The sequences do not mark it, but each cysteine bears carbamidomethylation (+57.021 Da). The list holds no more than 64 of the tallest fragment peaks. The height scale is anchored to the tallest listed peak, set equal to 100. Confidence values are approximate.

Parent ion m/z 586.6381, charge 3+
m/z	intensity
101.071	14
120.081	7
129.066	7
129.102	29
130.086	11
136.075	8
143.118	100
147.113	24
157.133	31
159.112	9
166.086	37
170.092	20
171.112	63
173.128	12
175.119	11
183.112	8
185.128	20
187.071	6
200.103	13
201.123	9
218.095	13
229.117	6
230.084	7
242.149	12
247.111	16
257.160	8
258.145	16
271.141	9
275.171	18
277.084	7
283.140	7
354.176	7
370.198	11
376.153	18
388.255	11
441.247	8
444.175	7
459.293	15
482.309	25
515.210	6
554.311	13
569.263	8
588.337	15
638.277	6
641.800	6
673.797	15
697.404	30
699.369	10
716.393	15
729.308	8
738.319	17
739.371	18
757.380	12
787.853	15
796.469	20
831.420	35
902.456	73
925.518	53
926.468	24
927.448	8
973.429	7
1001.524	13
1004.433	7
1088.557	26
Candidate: AVAGAATQSVADQEAIQK
Reliability: near certain
Modifications: none
Elemental formula: C73H124N22O28
Theoretical neutral mass: 1756.8955 Da
Precursor mass error: -1.7 ppm
Backbone bonds with an ion: 13 of 17
Precursor neutral mass: 1756.892 Da
Residues whose order the peaks leave open: A1-V2, G4-A6, T7-Q8
What each peak is: imm(Q) = 101.071 | int. AG = 129.066 | y1-H2O = 129.102 | y1-NH3 = 130.086 | a2 = 143.118 | y1 = 147.113 | int. AI-CO = 157.133 | b2 = 171.112 | int. AI = 185.128 | int. AD = 187.071 | int. AGA = 200.103 | b3 = 242.149 | y2-H2O = 257.160 | y2-NH3 = 258.145 | int. AGAA = 271.141 | y2 = 275.171 | y3 = 388.255 | b6 = 441.247 | int. ADQE = 444.175 | y4 = 459.293 | y5 = 588.337 | y6-NH3 = 699.369 | y6 = 716.393 | b9-H2O = 739.371 | b9 = 757.380 | y7 = 831.420 | y8 = 902.456 | y9 = 1001.524 | y10 = 1088.557

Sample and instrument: Pellets and lyophilized supernatants were lysed in SDS/TEAB, reduced with DTT, alkylated with IAA and trypsin-digested on S-Trap columns. 1D nanoLC-MS/MS ran on a 75 cm C18 column with a 140 min gradient on an Orbitrap Exploris 480, top-15 DDA. enzyme=trypsin. The instrument in this experiment was Orbitrap Exploris 480; ions were fragmented by HCD.